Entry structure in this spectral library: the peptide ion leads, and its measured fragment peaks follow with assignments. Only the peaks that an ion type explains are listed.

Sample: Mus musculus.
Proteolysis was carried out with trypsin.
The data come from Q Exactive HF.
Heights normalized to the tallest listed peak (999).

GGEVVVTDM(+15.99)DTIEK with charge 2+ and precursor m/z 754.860
(102.055) 292 immonium E
(115.051) 475 b2
(129.102) 460 y1-18
(130.087) 223 y1-17
(147.113) 278 y1
(216.098) 156 a3
(226.084) 130 b3-18
(244.093) 999 b3
(258.145) 256 y2-18
(276.156) 131 y2
(315.167) 380 a4
(325.151) 136 b4-18
(343.161) 728 b4
(414.234) 145 a5
(424.220) 957 b5-18
(442.228) 200 b5
(688.350) 83 y6-64
(904.427) 422 y8-64
(968.429) 225 y8
(1003.491) 395 y9-64
(1067.493) 275 y9
(1102.565) 200 y10-64
Assignment confidence: 0.99

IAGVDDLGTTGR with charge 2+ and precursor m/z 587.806
(101.071) 78 internal AG-28
(129.066) 70 internal AG
(129.102) 508 internal GV-28
(141.066) 110 internal GT-18
(157.097) 80 internal GV
(157.133) 431 a2
(159.076) 143 internal GT
(175.119) 293 y1
(185.129) 363 b2
(201.124) 122 internal DL-28
(228.136) 101 internal AGV
(229.118) 32 internal DL
(232.141) 57 y2
(242.150) 475 b3
(315.176) 155 y3-18
(316.160) 31 y3-17
(333.187) 92 y3
(343.161) 67 internal AGVD
(434.235) 73 y4
(491.257) 510 y5
(604.341) 999 y6
(719.371) 586 y7
(834.394) 749 y8
(990.485) 673 y10
Assignment confidence: 0.99